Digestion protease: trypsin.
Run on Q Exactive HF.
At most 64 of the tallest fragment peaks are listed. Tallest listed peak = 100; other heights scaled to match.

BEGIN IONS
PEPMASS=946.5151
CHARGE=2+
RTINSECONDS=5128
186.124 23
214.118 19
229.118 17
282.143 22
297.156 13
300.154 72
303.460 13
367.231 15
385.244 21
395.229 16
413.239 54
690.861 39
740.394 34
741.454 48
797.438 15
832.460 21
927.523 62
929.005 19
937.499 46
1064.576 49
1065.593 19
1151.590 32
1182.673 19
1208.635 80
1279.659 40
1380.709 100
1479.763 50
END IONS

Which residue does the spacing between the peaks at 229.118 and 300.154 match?
With a residue mass of 71.037, alanine (A) matches the gap of 71.036.

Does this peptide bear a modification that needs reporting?
None.

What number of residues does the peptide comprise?
19 residues in total.

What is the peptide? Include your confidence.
{"EVAIVTAGSHGEPLAALTR": 0.99}

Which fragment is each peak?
{"y7": 741.454, "y9": 927.523, "y10": 1064.576, "y12": 1208.635, "y13": 1279.659, "y14": 1380.709, "y14^2": 690.861, "y15": 1479.763, "y15^2": 740.394, "y17^2": 832.460, "b2": 229.118, "b3": 300.154, "b4": 413.239, "b12": 1151.590, "b3-H2O": 282.143, "b4-H2O": 395.229, "a4": 385.244, "prec-H2O^2": 937.499}